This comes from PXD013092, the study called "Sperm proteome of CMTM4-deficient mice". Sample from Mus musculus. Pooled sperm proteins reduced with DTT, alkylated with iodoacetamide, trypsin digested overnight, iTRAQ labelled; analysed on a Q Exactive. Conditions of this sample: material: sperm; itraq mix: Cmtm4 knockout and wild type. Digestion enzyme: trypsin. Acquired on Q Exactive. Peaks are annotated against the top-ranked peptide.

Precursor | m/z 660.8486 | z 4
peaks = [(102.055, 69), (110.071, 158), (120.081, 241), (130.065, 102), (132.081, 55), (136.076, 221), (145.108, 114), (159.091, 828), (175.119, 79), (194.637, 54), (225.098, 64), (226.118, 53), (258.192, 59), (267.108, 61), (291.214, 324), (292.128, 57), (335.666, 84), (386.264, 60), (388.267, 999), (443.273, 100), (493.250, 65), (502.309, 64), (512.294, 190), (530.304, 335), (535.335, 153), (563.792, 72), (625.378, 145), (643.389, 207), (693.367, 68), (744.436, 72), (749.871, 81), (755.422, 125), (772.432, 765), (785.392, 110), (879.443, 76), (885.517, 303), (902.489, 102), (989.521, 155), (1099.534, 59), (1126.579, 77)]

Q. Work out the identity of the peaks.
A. 102.06 is Imm-E, 110.07 is Imm-H, 120.08 is Imm-F, 136.08 is Imm-Y, 145.11 is whole tag, 159.09 is Imm-W, 194.64 is y2^2, 225.10 is int HS, 258.19 is b1, 267.11 is int EH, 291.21 is y1, 292.13 is int SFG, 388.27 is y2, 443.27 is b4, 502.31 is a5, 512.29 is b5-H2O, 530.30 is b5, 535.34 is y3, 563.79 is y8^2, 625.38 is b6-H2O, 643.39 is b6, 744.44 is a7, 749.87 is y12^2, 755.42 is y5, 772.43 is b7, 785.39 is y13^2, 885.52 is b8, 902.49 is y6, 989.52 is y7, 1126.58 is y8

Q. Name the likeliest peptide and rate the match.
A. (itraq4)-LAGGSLELWAGSVEHSFGYFPK(itraq4)
How sure: secure, 99%

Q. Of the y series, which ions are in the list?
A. y1, y2, y3, y5, y6, y7, y8, y12 and y13.